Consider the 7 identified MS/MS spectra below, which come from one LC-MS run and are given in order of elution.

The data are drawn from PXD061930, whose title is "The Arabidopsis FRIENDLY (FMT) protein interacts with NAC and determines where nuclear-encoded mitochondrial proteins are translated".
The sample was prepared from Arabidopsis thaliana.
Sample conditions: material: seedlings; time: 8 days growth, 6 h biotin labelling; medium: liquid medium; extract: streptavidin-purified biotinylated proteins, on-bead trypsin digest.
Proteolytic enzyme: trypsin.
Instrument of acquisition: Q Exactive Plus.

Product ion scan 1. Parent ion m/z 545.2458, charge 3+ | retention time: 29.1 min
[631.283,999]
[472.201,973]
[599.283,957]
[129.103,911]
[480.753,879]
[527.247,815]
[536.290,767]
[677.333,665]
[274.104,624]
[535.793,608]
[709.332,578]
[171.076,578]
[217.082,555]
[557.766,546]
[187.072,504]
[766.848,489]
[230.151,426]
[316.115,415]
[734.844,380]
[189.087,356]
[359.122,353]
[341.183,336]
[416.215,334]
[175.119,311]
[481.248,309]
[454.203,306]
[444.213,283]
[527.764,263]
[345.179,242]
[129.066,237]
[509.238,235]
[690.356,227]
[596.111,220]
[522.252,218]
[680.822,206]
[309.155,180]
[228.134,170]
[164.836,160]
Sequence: TDGVM(ox)ATHDEETRR
Est. probability: 99%
Intensity explained: 45%
Labelled peaks:
[631.283,999] (y10++)
[472.201,973] (n/a)
[599.283,957] (y10-CH4SO++)
[129.103,911] (n/a)
[480.753,879] (n/a)
[527.247,815] (b6-CH4SO)
[536.290,767] (n/a)
[677.333,665] (y12-CH4SO++)
[274.104,624] (b3)
[535.793,608] (n/a)
[709.332,578] (y12++)
[171.076,578] (n/a)
[217.082,555] (b2)
[557.766,546] (y9++)
[187.072,504] (n/a)
[766.848,489] (y13++)
[230.151,426] (n/a)
[316.115,415] (n/a)
[734.844,380] (y13-CH4SO++)
[189.087,356] (a2)
[359.122,353] (n/a)
[341.183,336] (n/a)
[416.215,334] (n/a)
[175.119,311] (y1)
[481.248,309] (n/a)
[454.203,306] (n/a)
[444.213,283] (n/a)
[527.764,263] (n/a)
[345.179,242] (n/a)
[129.066,237] (n/a)
[509.238,235] (n/a)
[690.356,227] (y5)
[596.111,220] (n/a)
[522.252,218] (y8++)
[680.822,206] (y11++)
[309.155,180] (n/a)
[228.134,170] (n/a)
[164.836,160] (n/a)

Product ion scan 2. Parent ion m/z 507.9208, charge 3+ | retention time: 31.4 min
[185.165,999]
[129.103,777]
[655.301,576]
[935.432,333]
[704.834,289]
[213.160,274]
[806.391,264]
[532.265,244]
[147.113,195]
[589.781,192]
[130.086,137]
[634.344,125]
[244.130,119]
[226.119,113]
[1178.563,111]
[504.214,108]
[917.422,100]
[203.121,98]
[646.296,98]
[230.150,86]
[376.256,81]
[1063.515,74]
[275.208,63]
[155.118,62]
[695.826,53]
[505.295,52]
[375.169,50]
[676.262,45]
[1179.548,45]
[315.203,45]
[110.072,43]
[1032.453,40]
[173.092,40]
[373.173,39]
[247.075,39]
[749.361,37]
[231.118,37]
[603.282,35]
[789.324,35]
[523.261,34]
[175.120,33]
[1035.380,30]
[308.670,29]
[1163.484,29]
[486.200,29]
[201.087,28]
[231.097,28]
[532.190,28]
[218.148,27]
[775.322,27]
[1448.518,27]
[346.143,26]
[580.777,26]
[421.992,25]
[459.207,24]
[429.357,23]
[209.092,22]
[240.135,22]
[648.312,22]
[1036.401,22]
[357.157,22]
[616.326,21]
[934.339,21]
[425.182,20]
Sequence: IVMDKEGDEETKK
Est. probability: 99%
Intensity explained: 84%
Labelled peaks:
[185.165,999] (a2)
[129.103,777] (y1-H2O)
[655.301,576] (y11++)
[935.432,333] (y8)
[704.834,289] (y12++)
[213.160,274] (b2)
[806.391,264] (y7)
[532.265,244] (y9++)
[147.113,195] (y1)
[589.781,192] (y10++)
[130.086,137] (y1-NH3)
[634.344,125] (y5)
[244.130,119] (internal DK)
[226.119,113] (n/a)
[1178.563,111] (y10)
[504.214,108] (internal MDKE)
[917.422,100] (y8-H2O)
[203.121,98] (internal VM-CO)
[646.296,98] (y11-H2O++)
[230.150,86] (internal TK)
[376.256,81] (y3)
[1063.515,74] (n/a)
[275.208,63] (y2)
[155.118,62] (n/a)
[695.826,53] (y12-H2O++)
[505.295,52] (y4)
[375.169,50] (internal MDK)
[676.262,45] (n/a)
[1179.548,45] (n/a)
[315.203,45] (n/a)
[110.072,43] (n/a)
[1032.453,40] (n/a)
[173.092,40] (n/a)
[373.173,39] (internal DKE)
[247.075,39] (internal MD)
[749.361,37] (y6)
[231.118,37] (internal VM)
[603.282,35] (n/a)
[789.324,35] (n/a)
[523.261,34] (y9-H2O++)
[175.120,33] (n/a)
[1035.380,30] (n/a)
[308.670,29] (y5-H2O++)
[1163.484,29] (n/a)
[486.200,29] (n/a)
[201.087,28] (n/a)
[231.097,28] (internal ET)
[532.190,28] (n/a)
[218.148,27] (n/a)
[775.322,27] (n/a)
[1448.518,27] (n/a)
[346.143,26] (internal VMD)
[580.777,26] (y10-H2O++)
[421.992,25] (n/a)
[459.207,24] (n/a)
[429.357,23] (n/a)
[209.092,22] (n/a)
[240.135,22] (n/a)
[648.312,22] (n/a)
[1036.401,22] (n/a)
[357.157,22] (n/a)
[616.326,21] (y5-H2O)
[934.339,21] (n/a)
[425.182,20] (n/a)

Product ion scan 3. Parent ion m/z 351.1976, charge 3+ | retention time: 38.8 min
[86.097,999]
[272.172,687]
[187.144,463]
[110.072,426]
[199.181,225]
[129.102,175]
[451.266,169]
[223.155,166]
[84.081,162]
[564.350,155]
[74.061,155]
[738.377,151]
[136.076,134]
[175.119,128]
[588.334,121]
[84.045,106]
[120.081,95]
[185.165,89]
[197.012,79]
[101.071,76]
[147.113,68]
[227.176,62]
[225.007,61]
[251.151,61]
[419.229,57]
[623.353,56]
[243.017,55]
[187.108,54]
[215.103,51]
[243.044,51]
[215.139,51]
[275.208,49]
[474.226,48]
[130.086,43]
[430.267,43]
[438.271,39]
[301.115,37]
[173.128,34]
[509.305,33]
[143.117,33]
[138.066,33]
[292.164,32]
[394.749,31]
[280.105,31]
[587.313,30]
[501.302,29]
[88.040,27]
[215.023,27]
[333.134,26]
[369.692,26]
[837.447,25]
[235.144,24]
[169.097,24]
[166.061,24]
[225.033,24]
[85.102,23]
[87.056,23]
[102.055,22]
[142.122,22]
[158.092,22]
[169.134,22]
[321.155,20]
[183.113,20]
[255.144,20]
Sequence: TLVDNAYKK
Est. probability: 99%
Intensity explained: 44%
Labelled peaks:
[86.097,999] (immonium L/I)
[272.172,687] (n/a)
[187.144,463] (a2)
[110.072,426] (n/a)
[199.181,225] (n/a)
[129.102,175] (y1-H2O)
[451.266,169] (n/a)
[223.155,166] (n/a)
[84.081,162] (immonium K-NH3)
[564.350,155] (n/a)
[74.061,155] (y1++)
[738.377,151] (y6)
[136.076,134] (immonium Y)
[175.119,128] (n/a)
[588.334,121] (n/a)
[84.045,106] (n/a)
[120.081,95] (n/a)
[185.165,89] (n/a)
[197.012,79] (n/a)
[101.071,76] (n/a)
[147.113,68] (y1)
[227.176,62] (n/a)
[225.007,61] (n/a)
[251.151,61] (n/a)
[419.229,57] (y7++)
[623.353,56] (y5)
[243.017,55] (n/a)
[187.108,54] (n/a)
[215.103,51] (n/a)
[243.044,51] (n/a)
[215.139,51] (b2)
[275.208,49] (y2)
[474.226,48] (n/a)
[130.086,43] (y1-NH3)
[430.267,43] (n/a)
[438.271,39] (y3)
[301.115,37] (internal DNA)
[173.128,34] (n/a)
[509.305,33] (y4)
[143.117,33] (n/a)
[138.066,33] (n/a)
[292.164,32] (n/a)
[394.749,31] (n/a)
[280.105,31] (n/a)
[587.313,30] (n/a)
[501.302,29] (n/a)
[88.040,27] (immonium D)
[215.023,27] (n/a)
[333.134,26] (n/a)
[369.692,26] (y6++)
[837.447,25] (y7)
[235.144,24] (n/a)
[169.097,24] (n/a)
[166.061,24] (n/a)
[225.033,24] (n/a)
[85.102,23] (n/a)
[87.056,23] (immonium N)
[102.055,22] (n/a)
[142.122,22] (n/a)
[158.092,22] (n/a)
[169.134,22] (n/a)
[321.155,20] (n/a)
[183.113,20] (n/a)
[255.144,20] (n/a)

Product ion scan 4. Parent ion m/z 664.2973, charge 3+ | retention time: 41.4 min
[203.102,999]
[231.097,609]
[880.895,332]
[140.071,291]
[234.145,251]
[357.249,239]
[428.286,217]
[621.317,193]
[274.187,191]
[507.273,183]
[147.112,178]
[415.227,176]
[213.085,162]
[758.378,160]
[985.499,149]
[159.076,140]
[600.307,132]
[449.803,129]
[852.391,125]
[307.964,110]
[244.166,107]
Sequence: TEGNDDDMKNLHNSSVSK
Est. probability: 90%
Intensity explained: 66%
Labelled peaks:
[203.102,999] (a2)
[231.097,609] (b2)
[880.895,332] (y16++)
[140.071,291] (n/a)
[234.145,251] (y2)
[357.249,239] (n/a)
[428.286,217] (n/a)
[621.317,193] (y6)
[274.187,191] (n/a)
[507.273,183] (y5)
[147.112,178] (y1)
[415.227,176] (n/a)
[213.085,162] (b2-H2O)
[758.378,160] (y7)
[985.499,149] (y9)
[159.076,140] (n/a)
[600.307,132] (n/a)
[449.803,129] (n/a)
[852.391,125] (y15++)
[307.964,110] (n/a)
[244.166,107] (n/a)

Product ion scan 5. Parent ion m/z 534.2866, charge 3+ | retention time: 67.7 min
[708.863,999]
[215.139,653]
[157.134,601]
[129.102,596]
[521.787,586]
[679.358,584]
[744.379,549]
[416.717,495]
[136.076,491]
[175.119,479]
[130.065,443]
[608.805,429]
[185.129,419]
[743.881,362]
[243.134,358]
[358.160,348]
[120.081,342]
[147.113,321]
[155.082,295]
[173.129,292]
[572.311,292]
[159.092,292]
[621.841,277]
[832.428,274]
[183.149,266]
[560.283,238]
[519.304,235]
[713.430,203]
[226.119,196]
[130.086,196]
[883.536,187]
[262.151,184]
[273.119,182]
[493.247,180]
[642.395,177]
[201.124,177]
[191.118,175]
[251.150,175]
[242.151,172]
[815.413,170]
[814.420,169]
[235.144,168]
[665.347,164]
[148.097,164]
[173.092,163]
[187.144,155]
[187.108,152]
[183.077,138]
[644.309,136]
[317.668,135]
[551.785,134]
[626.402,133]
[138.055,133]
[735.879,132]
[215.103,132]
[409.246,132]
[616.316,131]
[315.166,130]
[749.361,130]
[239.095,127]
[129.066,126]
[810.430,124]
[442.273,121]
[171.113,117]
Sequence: LASINVENVESNRR
Est. probability: 90%
Alternatives: IEDVTPIPTDSTRR as its M+1 isotope (5%)
Intensity explained: 24%
Source protein: Fructose-bisphosphate aldolase 6, cytosolic (FBA6, Q9SJQ9)
Labelled peaks under the best match:
[708.863,999] (y12++)
[215.139,653] (n/a)
[157.134,601] (a2)
[129.102,596] (n/a)
[521.787,586] (n/a)
[679.358,584] (n/a)
[744.379,549] (y13++)
[416.717,495] (n/a)
[136.076,491] (n/a)
[175.119,479] (y1)
[130.065,443] (n/a)
[608.805,429] (y10++)
[185.129,419] (b2)
[743.881,362] (n/a)
[243.134,358] (n/a)
[358.160,348] (n/a)
[120.081,342] (n/a)
[147.113,321] (n/a)
[155.082,295] (n/a)
[173.129,292] (n/a)
[572.311,292] (n/a)
[159.092,292] (n/a)
[621.841,277] (n/a)
[832.428,274] (n/a)
[183.149,266] (n/a)
[560.283,238] (n/a)
[519.304,235] (n/a)
[713.430,203] (n/a)
[226.119,196] (n/a)
[130.086,196] (n/a)
[883.536,187] (n/a)
[262.151,184] (n/a)
[273.119,182] (n/a)
[493.247,180] (y8-H2O++)
[642.395,177] (n/a)
[201.124,177] (n/a)
[191.118,175] (n/a)
[251.150,175] (n/a)
[242.151,172] (n/a)
[815.413,170] (n/a)
[814.420,169] (n/a)
[235.144,168] (n/a)
[665.347,164] (y11++)
[148.097,164] (n/a)
[173.092,163] (n/a)
[187.144,155] (n/a)
[187.108,152] (n/a)
[183.077,138] (n/a)
[644.309,136] (y5-NH3)
[317.668,135] (n/a)
[551.785,134] (y9++)
[626.402,133] (n/a)
[138.055,133] (n/a)
[735.879,132] (n/a)
[215.103,132] (n/a)
[409.246,132] (n/a)
[616.316,131] (n/a)
[315.166,130] (internal SIN)
[749.361,130] (n/a)
[239.095,127] (n/a)
[129.066,126] (n/a)
[810.430,124] (n/a)
[442.273,121] (n/a)
[171.113,117] (n/a)

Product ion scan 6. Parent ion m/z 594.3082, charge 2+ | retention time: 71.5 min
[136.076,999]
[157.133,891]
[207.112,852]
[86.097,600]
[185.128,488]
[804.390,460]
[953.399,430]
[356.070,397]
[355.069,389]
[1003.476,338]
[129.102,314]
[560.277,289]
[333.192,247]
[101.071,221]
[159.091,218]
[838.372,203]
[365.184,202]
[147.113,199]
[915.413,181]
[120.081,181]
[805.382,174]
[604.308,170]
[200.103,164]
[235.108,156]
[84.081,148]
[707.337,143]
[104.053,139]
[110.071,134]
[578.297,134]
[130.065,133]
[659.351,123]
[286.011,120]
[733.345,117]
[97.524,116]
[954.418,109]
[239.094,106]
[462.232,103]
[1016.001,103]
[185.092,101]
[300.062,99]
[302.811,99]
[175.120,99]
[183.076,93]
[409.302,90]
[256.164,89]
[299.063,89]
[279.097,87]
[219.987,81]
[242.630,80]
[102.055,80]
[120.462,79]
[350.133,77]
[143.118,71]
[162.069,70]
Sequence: ALAQAEAAEWK
Est. probability: 99%
Intensity explained: 41%
Labelled peaks:
[136.076,999] (n/a)
[157.133,891] (a2)
[207.112,852] (n/a)
[86.097,600] (immonium L/I)
[185.128,488] (b2)
[804.390,460] (y7)
[953.399,430] (n/a)
[356.070,397] (n/a)
[355.069,389] (n/a)
[1003.476,338] (y9)
[129.102,314] (y1-H2O)
[560.277,289] (n/a)
[333.192,247] (y2)
[101.071,221] (immonium Q)
[159.091,218] (immonium W)
[838.372,203] (n/a)
[365.184,202] (n/a)
[147.113,199] (y1)
[915.413,181] (y8-NH3)
[120.081,181] (n/a)
[805.382,174] (n/a)
[604.308,170] (y5)
[200.103,164] (n/a)
[235.108,156] (n/a)
[84.081,148] (immonium K-NH3)
[707.337,143] (n/a)
[104.053,139] (n/a)
[110.071,134] (n/a)
[578.297,134] (n/a)
[130.065,133] (n/a)
[659.351,123] (n/a)
[286.011,120] (n/a)
[733.345,117] (y6)
[97.524,116] (n/a)
[954.418,109] (n/a)
[239.094,106] (n/a)
[462.232,103] (y3)
[1016.001,103] (n/a)
[185.092,101] (n/a)
[300.062,99] (n/a)
[302.811,99] (n/a)
[175.120,99] (n/a)
[183.076,93] (n/a)
[409.302,90] (n/a)
[256.164,89] (b3)
[299.063,89] (n/a)
[279.097,87] (n/a)
[219.987,81] (n/a)
[242.630,80] (n/a)
[102.055,80] (immonium E)
[120.462,79] (n/a)
[350.133,77] (n/a)
[143.118,71] (n/a)
[162.069,70] (n/a)

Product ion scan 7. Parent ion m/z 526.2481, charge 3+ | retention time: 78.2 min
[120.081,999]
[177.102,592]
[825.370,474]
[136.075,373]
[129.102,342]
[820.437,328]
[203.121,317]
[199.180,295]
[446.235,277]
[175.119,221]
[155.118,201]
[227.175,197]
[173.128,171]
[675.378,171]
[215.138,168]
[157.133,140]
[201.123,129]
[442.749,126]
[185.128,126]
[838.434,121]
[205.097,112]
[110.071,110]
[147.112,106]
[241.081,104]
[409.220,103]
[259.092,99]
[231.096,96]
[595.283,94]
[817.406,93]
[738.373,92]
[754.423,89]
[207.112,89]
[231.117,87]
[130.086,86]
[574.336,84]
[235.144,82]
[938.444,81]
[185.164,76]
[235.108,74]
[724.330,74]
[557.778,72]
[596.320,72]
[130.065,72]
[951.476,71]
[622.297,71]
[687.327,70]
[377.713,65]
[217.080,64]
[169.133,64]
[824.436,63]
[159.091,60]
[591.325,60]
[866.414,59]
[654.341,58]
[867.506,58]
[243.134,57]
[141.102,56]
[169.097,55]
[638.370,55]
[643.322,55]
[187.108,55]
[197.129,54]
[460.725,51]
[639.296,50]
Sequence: GFEEEFYTKPSSR
Est. probability: 99%
Intensity explained: 37%
Labelled peaks:
[120.081,999] (immonium F)
[177.102,592] (a2)
[825.370,474] (n/a)
[136.075,373] (immonium Y)
[129.102,342] (n/a)
[820.437,328] (y7-H2O)
[203.121,317] (n/a)
[199.180,295] (n/a)
[446.235,277] (y4)
[175.119,221] (y1)
[155.118,201] (n/a)
[227.175,197] (n/a)
[173.128,171] (n/a)
[675.378,171] (y6)
[215.138,168] (n/a)
[157.133,140] (n/a)
[201.123,129] (n/a)
[442.749,126] (n/a)
[185.128,126] (n/a)
[838.434,121] (y7)
[205.097,112] (b2)
[110.071,110] (n/a)
[147.112,106] (n/a)
[241.081,104] (n/a)
[409.220,103] (n/a)
[259.092,99] (n/a)
[231.096,96] (n/a)
[595.283,94] (n/a)
[817.406,93] (n/a)
[738.373,92] (n/a)
[754.423,89] (n/a)
[207.112,89] (n/a)
[231.117,87] (n/a)
[130.086,86] (n/a)
[574.336,84] (n/a)
[235.144,82] (n/a)
[938.444,81] (n/a)
[185.164,76] (n/a)
[235.108,74] (n/a)
[724.330,74] (n/a)
[557.778,72] (y9++)
[596.320,72] (n/a)
[130.065,72] (n/a)
[951.476,71] (n/a)
[622.297,71] (y10++)
[687.327,70] (n/a)
[377.713,65] (n/a)
[217.080,64] (n/a)
[169.133,64] (n/a)
[824.436,63] (n/a)
[159.091,60] (n/a)
[591.325,60] (n/a)
[866.414,59] (n/a)
[654.341,58] (n/a)
[867.506,58] (n/a)
[243.134,57] (n/a)
[141.102,56] (n/a)
[169.097,55] (n/a)
[638.370,55] (n/a)
[643.322,55] (n/a)
[187.108,55] (n/a)
[197.129,54] (n/a)
[460.725,51] (n/a)
[639.296,50] (n/a)